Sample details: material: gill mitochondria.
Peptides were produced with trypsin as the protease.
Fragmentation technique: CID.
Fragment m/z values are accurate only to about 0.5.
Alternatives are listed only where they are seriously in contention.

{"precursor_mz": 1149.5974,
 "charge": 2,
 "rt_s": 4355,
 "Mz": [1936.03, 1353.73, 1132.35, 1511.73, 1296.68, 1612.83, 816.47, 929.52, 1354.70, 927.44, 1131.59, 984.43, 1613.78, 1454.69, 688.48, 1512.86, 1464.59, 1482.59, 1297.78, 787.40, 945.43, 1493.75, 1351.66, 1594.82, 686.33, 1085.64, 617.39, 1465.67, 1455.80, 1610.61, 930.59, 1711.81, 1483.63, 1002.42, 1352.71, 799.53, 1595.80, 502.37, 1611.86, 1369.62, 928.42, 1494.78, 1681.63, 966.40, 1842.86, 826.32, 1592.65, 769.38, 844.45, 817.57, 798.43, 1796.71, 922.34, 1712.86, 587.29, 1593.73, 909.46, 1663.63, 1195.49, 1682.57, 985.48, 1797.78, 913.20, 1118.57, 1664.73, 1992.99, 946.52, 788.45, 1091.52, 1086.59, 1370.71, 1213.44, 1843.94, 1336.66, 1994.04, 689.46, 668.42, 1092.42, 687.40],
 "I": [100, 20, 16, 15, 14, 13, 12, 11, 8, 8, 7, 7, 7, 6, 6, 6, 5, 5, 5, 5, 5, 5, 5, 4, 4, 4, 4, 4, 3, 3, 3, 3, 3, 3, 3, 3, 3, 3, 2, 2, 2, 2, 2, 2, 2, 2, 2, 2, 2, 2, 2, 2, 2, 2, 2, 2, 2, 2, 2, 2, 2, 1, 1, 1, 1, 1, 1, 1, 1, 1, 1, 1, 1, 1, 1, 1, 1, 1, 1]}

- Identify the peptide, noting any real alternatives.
  GVDLAMVTGTGPNGVIQADDVLR
Certainty: confident

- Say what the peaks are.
  y4 at 502.37 | b6 at 587.29 | y5 at 617.39 | b7 at 686.33 | b7 isotope at 687.40 | y6 at 688.48 | y6 isotope at 689.46 | b8 at 787.40 | b8 isotope at 788.45 | y7-NH3 at 799.53 | y7 or a9 at 816.47 | b9-H2O at 826.32 | b9 at 844.45 | b10-H2O at 927.44 | y8 at 929.52 | y8 isotope at 930.59 | b10 at 945.43 | b10 isotope at 946.52 | b11-H2O at 984.43 | b11-H2O isotope at 985.48 | b11 at 1002.42 | y10 at 1085.64 | y10 isotope at 1086.59 | y12 at 1296.68 | y12 isotope at 1297.78 | b15-H2O at 1351.66 | y13 at 1353.73 | y13 isotope at 1354.70 | b15 at 1369.62 | b15 isotope at 1370.71 | y15-H2O at 1493.75 | y15 at 1511.73 | y15 isotope at 1512.86 | y16-H2O at 1594.82 | y16 at 1612.83 | y16 isotope at 1613.78 | y17 at 1711.81 | y17 isotope at 1712.86 | y18 at 1842.86 | y18 isotope at 1843.94 | b21-H2O at 1992.99

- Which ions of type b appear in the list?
  b6, b7, b8, b9, b10, b11 and b15.

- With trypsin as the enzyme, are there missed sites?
  Count: 0.

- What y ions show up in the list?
  y4, y5, y6, y8, y10, y12, y13, y15, y16, y17 and y18.

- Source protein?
  Acetyltransferase component of pyruvate dehydrogenase complex (A0A8W8MV80), residues 274 to 296 (not unique: other genes encoding it, 2).